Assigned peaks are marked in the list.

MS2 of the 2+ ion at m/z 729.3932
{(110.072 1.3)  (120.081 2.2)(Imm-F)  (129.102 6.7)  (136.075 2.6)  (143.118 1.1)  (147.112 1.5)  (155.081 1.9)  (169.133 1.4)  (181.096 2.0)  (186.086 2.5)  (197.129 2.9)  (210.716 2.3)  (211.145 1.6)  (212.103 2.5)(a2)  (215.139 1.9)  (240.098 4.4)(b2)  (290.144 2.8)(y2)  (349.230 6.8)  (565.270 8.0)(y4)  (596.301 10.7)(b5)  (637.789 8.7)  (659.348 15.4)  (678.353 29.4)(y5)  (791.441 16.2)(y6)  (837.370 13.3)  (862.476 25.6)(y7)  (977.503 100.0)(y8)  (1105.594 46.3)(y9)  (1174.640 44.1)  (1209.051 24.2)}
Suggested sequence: [Gln->pyro-Glu]-QQIKDALLQFDR
Probability correct: 99%
Other contenders: none close
Mods: cyclisation to pyroglutamate on the N-terminus
Formula: C65H104N18O20
Precursor error: +3.0 ppm
Backbone bonds with an ion: 8 of 11
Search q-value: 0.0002
Protein match: Small ribosomal subunit protein uS9c (CHLRE_13g573351v5, A8HSU7)
Residues: 102-113
Stretches of unproven order: Q1-Q2, Q9-F10, D11-R12

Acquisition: This one is from Chlamydomonas reinhardtii. Experimental condition: material: cells, membrane-enriched pellet; treatment: UV-B; time: 16 h; medium: High Salt Medium. The protein sample was treated with trypsin for digestion. MS used: Q Exactive HF.